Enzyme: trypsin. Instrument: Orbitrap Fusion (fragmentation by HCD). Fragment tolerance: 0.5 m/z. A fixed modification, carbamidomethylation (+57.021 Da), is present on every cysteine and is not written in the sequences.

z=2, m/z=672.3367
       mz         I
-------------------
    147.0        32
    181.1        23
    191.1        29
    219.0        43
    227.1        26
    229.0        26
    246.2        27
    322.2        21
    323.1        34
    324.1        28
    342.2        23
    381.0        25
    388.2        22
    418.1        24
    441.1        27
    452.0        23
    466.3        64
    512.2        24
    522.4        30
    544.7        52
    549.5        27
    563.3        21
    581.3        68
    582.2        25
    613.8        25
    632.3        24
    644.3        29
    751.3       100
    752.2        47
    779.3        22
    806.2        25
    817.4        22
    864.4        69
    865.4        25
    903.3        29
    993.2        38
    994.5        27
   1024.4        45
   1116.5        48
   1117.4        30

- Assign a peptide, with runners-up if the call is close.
  VGYCLGIDGYVK 99%

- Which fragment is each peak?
  y7 = 751.3, y8 = 864.4, y5 = 581.3, y4 = 466.3, y7 iso1 = 752.2, y9 = 1024.4, y1 = 147.0, y2 = 246.2, y2-NH3 = 229.0, y5 iso1 = 582.2, y8 iso1 = 865.4, y11-H2O^2 = 613.8, b6-H2O = 632.3, y5-H2O = 563.3